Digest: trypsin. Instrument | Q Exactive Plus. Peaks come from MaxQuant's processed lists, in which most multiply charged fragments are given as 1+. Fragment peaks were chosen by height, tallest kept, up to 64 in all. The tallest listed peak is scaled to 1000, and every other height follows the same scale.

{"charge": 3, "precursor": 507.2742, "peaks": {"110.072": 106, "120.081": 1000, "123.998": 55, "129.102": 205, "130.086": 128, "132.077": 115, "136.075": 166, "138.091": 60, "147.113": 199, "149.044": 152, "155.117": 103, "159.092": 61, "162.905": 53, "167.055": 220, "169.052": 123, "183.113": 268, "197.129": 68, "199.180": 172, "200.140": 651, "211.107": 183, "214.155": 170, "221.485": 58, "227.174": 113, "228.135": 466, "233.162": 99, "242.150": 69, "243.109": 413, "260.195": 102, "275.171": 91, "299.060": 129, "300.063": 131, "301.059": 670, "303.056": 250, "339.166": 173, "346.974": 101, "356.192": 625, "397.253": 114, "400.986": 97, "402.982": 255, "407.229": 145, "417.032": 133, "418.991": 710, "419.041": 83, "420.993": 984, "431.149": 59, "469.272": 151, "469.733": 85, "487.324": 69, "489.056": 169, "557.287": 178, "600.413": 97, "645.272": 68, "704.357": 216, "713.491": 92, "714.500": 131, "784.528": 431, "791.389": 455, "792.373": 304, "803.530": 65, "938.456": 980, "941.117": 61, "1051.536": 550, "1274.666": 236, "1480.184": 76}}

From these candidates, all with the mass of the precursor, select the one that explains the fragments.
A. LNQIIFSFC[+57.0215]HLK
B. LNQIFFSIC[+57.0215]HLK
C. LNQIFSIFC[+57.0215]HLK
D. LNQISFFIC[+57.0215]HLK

Which one? A, LNQIIFSFC[+57.0215]HLK. The counts of b and y ions that match are 12 for A, 8 for B, 9 for C and 8 for D.

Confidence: near certain
Assignments:
- imm. H, 110.072
- imm. F, 120.081
- y1-H2O, 129.102
- y1-NH3, 130.086
- y1, 147.113
- int. II-CO, 199.180
- a2, 200.140
- b2-NH3, 211.107
- int. QI-CO, 214.155
- int. II, 227.174
- b2, 228.135
- int. QI, 242.150
- int. NQ, 243.109
- y2, 260.195
- b3-NH3, 339.166
- b3, 356.192
- y3, 397.253
- b4, 469.272
- y7++, 469.733
- y4, 557.287
- y5, 704.357
- y6, 791.389
- y7, 938.456
- y8, 1051.536
- y10-H2O, 1274.666